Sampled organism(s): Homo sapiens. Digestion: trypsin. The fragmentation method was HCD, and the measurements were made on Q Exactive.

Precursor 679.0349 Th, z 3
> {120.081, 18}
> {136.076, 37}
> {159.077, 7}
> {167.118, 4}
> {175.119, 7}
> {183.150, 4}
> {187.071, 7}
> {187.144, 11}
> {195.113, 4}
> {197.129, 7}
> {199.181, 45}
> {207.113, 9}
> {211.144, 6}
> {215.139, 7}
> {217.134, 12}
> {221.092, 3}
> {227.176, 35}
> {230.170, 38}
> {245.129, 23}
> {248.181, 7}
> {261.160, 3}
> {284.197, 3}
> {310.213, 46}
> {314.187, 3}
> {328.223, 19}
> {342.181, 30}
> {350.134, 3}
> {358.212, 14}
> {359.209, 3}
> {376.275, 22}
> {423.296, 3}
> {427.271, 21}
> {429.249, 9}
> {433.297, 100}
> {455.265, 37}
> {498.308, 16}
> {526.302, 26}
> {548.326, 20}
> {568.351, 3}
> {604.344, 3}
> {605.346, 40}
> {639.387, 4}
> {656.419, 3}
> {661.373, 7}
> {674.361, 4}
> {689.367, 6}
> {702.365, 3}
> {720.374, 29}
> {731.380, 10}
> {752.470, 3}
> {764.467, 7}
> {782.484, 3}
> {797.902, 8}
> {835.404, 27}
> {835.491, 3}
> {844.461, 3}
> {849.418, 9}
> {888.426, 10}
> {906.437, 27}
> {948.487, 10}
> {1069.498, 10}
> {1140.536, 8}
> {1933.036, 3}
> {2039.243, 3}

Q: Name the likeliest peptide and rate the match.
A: IITIPPFLAYGEDGDGK[TMT6plex] - 99%

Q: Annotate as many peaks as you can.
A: 120.081: F immonium, 136.076: Y immonium, 159.077: GE-CO internal, 167.118: PP-CO internal, 183.150: IP-CO internal, 187.071: GE internal, 187.144: IT-CO internal, 195.113: PP internal, 197.129: IT-H2O internal, 199.181: a2, 211.144: IP internal, 215.139: IT internal, 217.134: PF-CO internal, 221.092: YG internal, 227.176: b2, 230.170: intact tag, 245.129: PF internal, 261.160: FL internal, 310.213: b3-H2O, 328.223: b3, 342.181: PPF internal, 350.134: YGE internal, 358.212: PFL internal, 376.275: y1, 423.296: b4-H2O, 429.249: PFLA internal, 433.297: y2, 455.265: IPPF internal, 526.302: PPFLA internal, 548.326: y3, 605.346: y4, 689.367: PPFLAY internal, 702.365: y5-H2O, 720.374: y5, 764.467: b7-H2O, 782.484: b7, 797.902: y13++, 849.418: y6, 888.426: y7-H2O, 906.437: y7, 1069.498: y8, 1140.536: y9

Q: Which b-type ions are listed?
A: b2, b3 and b7.

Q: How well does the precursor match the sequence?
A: The theoretical value, m/z 679.0365, yields a relative error of -2.3 ppm.

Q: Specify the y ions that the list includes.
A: y1, y2, y3, y4, y5, y6, y7, y8, y9 and y13.